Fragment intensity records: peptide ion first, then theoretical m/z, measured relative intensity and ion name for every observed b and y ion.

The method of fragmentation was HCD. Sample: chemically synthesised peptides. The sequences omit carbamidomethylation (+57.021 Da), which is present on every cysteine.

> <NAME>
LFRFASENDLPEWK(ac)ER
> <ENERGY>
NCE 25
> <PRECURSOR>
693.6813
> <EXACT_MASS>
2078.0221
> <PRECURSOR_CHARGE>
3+
#ProductMz | I(rel) | Annotation
175.1190 | 2 | y1
261.1598 | 1 | b2
304.1616 | 3 | y2
330.6768 | 1 | y4^2
417.2609 | 1 | b3
426.2242 | 1 | b7^2
443.7245 | 85 | y6^2
474.2671 | 5 | y3
483.2456 | 2 | b8^2
500.2665 | 6 | y7^2
540.7591 | 40 | b9^2
597.3011 | 8 | b10^2
635.3664 | 5 | b5
660.3464 | 14 | y4
722.3984 | 2 | b6
789.3890 | 9 | y5
851.4410 | 5 | b7
886.4418 | 100 | y6
888.4412 | 5 | b14^2
965.4839 | 2 | b8
999.5258 | 3 | y7
1080.5109 | 40 | b9
1114.5527 | 1 | y8
1193.5950 | 28 | b10

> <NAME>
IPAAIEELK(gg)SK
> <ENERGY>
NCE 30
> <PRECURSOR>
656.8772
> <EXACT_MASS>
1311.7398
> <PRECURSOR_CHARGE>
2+
#ProductMz | I(rel) | Annotation
147.1128 | 3 | y1
211.1441 | 9 | b2
234.1448 | 5 | y2
282.1812 | 6 | b3
353.2183 | 17 | b4
466.3024 | 4 | b5
476.2827 | 6 | y3
480.7717 | 1 | y7^2
516.2902 | 2 | y8^2
551.8088 | 1 | y9^2
589.3668 | 7 | y4
595.3450 | 2 | b6
600.3351 | 100 | y10^2
718.4094 | 9 | y5
724.3876 | 4 | b7
837.4716 | 1 | b8
847.4520 | 31 | y6
960.5360 | 20 | y7
1031.5731 | 18 | y8
1079.6095 | 2 | b9
1102.6102 | 24 | y9
1199.6631 | 9 | y10

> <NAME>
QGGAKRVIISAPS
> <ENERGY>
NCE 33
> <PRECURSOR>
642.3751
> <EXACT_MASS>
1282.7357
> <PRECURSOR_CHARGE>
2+
#ProductMz | I(rel) | Annotation
186.0873 | 1 | b2
203.1026 | 100 | y2
274.1397 | 8 | y3
405.7509 | 2 | b8^2
505.8089 | 2 | b10^2
541.3275 | 6 | b11^2
589.8538 | 2 | b12^2
697.4104 | 1 | b7
810.4944 | 3 | b8
923.5785 | 6 | b9
1010.6105 | 6 | b10
1081.6477 | 35 | b11
1098.6630 | 1 | y11

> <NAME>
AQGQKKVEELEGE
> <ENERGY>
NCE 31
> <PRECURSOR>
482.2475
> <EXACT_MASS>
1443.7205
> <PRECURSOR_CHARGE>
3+
#ProductMz | I(rel) | Annotation
148.0604 | 80 | y1
200.1030 | 63 | b2
205.0819 | 100 | y2
257.1244 | 9 | b3
334.1245 | 3 | y3
385.1830 | 5 | b4
435.2456 | 4 | b8^2
499.7669 | 21 | b9^2
513.2780 | 5 | b5
556.3090 | 28 | b10^2
620.8303 | 21 | b11^2
623.3197 | 7 | y11^2
649.3409 | 25 | b12^2
740.4413 | 4 | b7
869.4839 | 4 | b8
998.5266 | 5 | b9

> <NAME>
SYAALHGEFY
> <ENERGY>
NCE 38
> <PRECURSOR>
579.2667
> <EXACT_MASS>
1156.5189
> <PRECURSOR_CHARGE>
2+
#ProductMz | I(rel) | Annotation
182.0812 | 100 | y1
251.1026 | 99 | b2
322.1397 | 53 | b3
329.1496 | 35 | y2
393.1768 | 22 | b4
506.2609 | 7 | b5
515.2136 | 2 | y4
643.3198 | 20 | b6
652.2725 | 77 | y5
700.3413 | 26 | b7
765.3566 | 14 | y6
829.3839 | 39 | b8
836.3937 | 12 | y7
907.4308 | 35 | y8
976.4523 | 4 | b9